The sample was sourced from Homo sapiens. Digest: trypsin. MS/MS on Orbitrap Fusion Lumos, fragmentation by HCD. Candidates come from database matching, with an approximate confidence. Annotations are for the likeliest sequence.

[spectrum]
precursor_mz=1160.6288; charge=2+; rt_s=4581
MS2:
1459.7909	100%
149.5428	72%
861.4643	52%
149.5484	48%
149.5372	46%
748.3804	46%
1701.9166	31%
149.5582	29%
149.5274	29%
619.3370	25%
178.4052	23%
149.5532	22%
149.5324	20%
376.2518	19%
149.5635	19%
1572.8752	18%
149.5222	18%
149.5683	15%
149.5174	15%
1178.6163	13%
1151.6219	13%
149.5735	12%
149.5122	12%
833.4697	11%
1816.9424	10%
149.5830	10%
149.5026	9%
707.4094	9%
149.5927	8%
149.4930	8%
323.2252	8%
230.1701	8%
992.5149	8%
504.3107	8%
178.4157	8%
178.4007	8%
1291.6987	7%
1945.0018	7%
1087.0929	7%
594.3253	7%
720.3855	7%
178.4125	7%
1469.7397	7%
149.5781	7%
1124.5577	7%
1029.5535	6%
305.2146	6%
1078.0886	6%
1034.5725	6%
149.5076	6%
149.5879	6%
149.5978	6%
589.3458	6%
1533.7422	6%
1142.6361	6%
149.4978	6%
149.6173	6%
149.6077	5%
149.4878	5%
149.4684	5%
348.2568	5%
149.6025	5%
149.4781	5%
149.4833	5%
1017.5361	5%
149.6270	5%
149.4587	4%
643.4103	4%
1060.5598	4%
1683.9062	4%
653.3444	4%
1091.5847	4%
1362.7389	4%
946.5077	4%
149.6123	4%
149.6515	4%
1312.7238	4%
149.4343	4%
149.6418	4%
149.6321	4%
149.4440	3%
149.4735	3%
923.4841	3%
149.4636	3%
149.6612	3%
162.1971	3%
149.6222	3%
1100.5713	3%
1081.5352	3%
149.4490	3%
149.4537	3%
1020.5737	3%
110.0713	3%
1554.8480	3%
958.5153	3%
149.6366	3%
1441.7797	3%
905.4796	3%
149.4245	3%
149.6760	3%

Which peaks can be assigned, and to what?
y8 (905.48), y9 (992.51), y10 (1091.58), y11 (1178.62), y12 (1291.70), y13 (1362.74), y14 (1459.79), y15 (1572.88), y16 (1701.92), y17 (1816.94), y18 (1945.00), b1 (376.25), b2 (504.31), b3 (619.34), b4 (748.38), b5 (861.46), b6 (958.52), b7 (1029.55), b8 (1142.64), b17(2+) (1034.57), b18(2+) (1078.09), y14-H2O (1441.78), y16-H2O (1683.91), b12-NH3 (1554.85), a1 (348.26), a4 (720.39), a5 (833.47), parent-H2O(2+) (1151.62), whole tag (305.21)

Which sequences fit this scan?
{"(tmtpro)-AQDEIPALSVSRPQTGLSF": "almost certain"}